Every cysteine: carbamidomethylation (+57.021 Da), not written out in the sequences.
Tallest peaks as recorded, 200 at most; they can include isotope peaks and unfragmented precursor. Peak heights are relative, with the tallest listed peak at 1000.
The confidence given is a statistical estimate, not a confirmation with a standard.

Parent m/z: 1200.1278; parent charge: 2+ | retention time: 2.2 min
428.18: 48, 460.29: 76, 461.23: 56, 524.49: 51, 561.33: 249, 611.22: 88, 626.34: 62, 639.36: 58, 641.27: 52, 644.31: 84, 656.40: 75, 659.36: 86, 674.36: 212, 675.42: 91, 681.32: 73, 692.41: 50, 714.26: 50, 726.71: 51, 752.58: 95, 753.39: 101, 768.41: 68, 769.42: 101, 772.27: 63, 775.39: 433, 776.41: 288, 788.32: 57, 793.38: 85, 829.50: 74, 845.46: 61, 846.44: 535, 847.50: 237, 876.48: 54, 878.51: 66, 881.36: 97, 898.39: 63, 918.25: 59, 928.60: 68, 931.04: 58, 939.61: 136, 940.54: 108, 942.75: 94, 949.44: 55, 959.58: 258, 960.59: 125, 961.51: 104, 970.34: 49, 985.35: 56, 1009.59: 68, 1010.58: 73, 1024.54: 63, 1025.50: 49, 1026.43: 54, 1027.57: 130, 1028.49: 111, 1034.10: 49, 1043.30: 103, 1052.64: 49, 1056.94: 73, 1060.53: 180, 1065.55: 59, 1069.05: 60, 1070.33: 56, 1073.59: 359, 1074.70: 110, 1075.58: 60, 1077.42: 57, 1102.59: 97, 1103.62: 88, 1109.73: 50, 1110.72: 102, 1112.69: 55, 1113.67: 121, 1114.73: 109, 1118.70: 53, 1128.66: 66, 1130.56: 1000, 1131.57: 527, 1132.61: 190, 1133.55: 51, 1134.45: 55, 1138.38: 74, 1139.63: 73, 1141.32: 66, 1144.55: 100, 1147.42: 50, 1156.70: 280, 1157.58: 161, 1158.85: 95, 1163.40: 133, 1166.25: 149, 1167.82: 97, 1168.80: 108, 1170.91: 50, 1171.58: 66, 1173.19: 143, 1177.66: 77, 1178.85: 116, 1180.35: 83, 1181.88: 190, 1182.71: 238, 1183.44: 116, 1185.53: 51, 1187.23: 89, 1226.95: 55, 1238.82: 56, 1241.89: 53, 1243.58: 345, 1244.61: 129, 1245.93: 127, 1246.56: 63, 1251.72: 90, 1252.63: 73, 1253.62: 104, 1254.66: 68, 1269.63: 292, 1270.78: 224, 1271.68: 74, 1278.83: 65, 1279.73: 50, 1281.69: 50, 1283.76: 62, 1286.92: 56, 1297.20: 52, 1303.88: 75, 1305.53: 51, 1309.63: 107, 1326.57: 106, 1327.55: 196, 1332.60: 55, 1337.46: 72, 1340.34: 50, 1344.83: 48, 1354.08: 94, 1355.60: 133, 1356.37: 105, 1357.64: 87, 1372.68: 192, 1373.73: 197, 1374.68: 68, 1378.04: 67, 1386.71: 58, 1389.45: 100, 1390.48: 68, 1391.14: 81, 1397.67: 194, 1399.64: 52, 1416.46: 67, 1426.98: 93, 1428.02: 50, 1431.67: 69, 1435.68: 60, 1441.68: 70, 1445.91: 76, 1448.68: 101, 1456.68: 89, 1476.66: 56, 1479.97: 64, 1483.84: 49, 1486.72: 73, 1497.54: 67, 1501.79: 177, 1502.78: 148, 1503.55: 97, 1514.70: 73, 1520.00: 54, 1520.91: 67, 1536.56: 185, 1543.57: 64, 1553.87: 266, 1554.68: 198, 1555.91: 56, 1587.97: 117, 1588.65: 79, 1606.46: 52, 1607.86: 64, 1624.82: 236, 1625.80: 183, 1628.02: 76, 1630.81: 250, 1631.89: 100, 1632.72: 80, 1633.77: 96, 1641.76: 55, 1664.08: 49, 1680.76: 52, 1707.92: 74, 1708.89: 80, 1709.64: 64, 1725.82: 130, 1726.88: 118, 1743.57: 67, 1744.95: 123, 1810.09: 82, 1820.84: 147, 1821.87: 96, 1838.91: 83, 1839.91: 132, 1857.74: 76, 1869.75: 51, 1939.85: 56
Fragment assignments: y4 (460.29), y5 (561.33), y6 (674.36), y7 (775.39), y8 (846.44), y9 (959.58), y10 (1073.59), y11 (1130.56), y12 (1243.58), y13 (1372.68), y14 (1501.79), y15 (1630.81), b4 (428.18), b7 (769.42), b8 (898.39), b11 (1269.63), b12 (1326.57), b14 (1553.87), b15 (1624.82), b16 (1725.82), b17 (1838.91), y8-NH3 (829.50), y11-H2O (1112.69), y14-H2O (1483.84), b6-NH3 (639.36), b8-NH3 (881.36), b12-NH3 (1309.63), b17-H2O (1820.84), y6 13C (675.42), y8 13C (847.50), y9 13C (960.59), y10 13C (1074.70), y11 13C (1131.57), y12 13C (1244.61), b11 13C (1270.78), y13 13C (1373.73), y14 13C (1502.78), b14 13C (1554.68), b15 13C (1625.80), y15 13C (1631.89)
Interpretation: ANE[Methyl]VDLLEEELGNLATLTDVVK 0.55 or ANEVD[Methyl]LLEEELGNLATLTDVVK 0.25
Positional isomers that this scan does not fully resolve.
Measured neutral mass: 2398.241 Da

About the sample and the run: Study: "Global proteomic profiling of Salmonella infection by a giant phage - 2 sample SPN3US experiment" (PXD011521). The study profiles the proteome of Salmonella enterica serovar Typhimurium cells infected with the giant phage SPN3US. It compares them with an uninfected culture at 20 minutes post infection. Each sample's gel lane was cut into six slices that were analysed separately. Protein digestion was performed with trypsin. Instrument of acquisition: LTQ Orbitrap Velos. The fragment scans are low resolution (about ±0.5 m/z).